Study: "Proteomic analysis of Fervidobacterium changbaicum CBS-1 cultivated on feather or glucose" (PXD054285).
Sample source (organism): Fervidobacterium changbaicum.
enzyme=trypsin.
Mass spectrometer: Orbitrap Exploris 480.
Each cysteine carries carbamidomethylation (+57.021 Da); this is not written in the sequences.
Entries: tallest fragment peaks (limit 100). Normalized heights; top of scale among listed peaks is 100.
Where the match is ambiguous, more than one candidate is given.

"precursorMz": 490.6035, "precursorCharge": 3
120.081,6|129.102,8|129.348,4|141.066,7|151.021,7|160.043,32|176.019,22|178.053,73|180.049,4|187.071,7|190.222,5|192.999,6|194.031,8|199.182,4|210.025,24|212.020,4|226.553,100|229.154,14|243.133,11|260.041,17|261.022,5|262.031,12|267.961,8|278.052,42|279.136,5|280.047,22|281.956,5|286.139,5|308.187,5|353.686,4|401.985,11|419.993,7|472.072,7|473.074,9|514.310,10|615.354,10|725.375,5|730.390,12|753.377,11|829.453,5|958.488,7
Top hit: ADVILEVDTPGRGK 90%
Calculated monoisotopic mass: 1468.7886 Da; Precursor mass error: +0.1 ppm; Backbone bonds with an ion: 7 of 13; Source protein: DUF3798 domain-containing protein (CBS1_05965, A0ABX5QSL4); Residues: 126-139; Taxon: Fervidobacterium changbaicum; Observed mass: 1468.789 Da; Stretches of unproven order: A1-D2, P10-K14
Labelled peaks: 129.102 y1-H2O, 187.071 b2, 286.139 b3, 308.187 y6²⁺, 514.310 y5, 615.354 y6, 730.390 y7, 829.453 y8, 958.488 y9